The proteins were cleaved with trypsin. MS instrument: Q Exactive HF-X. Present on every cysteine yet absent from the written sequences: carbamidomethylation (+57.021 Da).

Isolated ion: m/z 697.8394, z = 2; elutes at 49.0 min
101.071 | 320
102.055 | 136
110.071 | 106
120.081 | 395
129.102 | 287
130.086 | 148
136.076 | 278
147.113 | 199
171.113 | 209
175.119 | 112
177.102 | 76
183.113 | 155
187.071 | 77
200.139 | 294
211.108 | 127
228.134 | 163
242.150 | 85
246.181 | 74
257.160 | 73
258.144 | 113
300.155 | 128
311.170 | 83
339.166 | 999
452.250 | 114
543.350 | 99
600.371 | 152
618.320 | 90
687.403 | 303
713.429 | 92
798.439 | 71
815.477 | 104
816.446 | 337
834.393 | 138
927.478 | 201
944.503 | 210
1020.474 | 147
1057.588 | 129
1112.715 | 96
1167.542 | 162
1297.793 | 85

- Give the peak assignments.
  175.119 is y1, 618.320 is y5, 834.393 is y7, 1020.474 is y8, 1167.542 is y9, 228.134 is b2, 211.108 is b2-17, 200.139 is a2, 101.071 is Imm-Q, 120.081 is Imm-F

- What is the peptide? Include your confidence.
  NIFWTDSQLDR [confident, 99%]

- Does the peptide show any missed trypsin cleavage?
  No site was missed.